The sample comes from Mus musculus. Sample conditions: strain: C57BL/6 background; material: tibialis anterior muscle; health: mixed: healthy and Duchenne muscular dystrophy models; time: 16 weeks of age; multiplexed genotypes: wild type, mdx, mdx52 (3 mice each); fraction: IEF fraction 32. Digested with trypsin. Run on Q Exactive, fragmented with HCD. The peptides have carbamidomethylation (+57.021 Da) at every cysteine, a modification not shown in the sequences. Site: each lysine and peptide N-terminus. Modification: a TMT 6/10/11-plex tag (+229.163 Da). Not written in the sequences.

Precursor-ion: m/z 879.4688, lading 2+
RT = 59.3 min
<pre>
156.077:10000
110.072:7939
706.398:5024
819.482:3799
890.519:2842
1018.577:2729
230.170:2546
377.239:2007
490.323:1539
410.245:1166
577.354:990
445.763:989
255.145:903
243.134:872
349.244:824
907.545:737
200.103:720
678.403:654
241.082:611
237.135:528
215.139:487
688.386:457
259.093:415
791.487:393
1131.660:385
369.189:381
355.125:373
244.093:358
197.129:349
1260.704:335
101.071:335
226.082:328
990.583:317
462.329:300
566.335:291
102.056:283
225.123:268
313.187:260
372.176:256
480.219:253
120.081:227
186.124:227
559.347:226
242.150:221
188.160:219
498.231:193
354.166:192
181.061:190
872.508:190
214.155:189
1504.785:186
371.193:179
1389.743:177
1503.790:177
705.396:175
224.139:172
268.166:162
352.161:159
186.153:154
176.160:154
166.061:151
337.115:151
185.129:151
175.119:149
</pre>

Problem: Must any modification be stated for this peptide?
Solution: None to report.

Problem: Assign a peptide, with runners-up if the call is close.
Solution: FLSELAQLEENVH, probability 99%

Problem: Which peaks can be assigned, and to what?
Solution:
y1	156.077
y2	255.145
y3	369.189
y4	498.231
b1	377.239
b2	490.323
b3	577.354
b4	706.398
b5	819.482
b6	890.519
b7	1018.577
b8	1131.660
b9	1260.704
b10	1389.743
b11	1503.790
y2-H2O	237.135
y3-NH3	352.161
y4-H2O	480.219
b3-H2O	559.347
b4-H2O	688.386
b6-H2O	872.508
a1	349.244
a2	462.329
a4	678.403
a5	791.487
a7	990.583
int(LA)	185.129
int(AQ)	200.103
int(QL-CO)	214.155
int(EL-CO)	215.139
int(EL-H2O)	225.123
int(EN-H2O)	226.082
int(EE-H2O)	241.082
int(QL)	242.150
int(EL)	243.134
int(EN)	244.093
int(EE)	259.093
int(LAQ)	313.187
int(LEE-H2O)	354.166
int(QLE)	371.193
int(LEE)	372.176
immonium Q	101.071
immonium E	102.056
immonium H	110.072
immonium F	120.081
intact tag	230.170
b11 M+1	1504.785

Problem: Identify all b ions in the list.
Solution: b1, b2, b3, b4, b5, b6, b7, b8, b9, b10 and b11.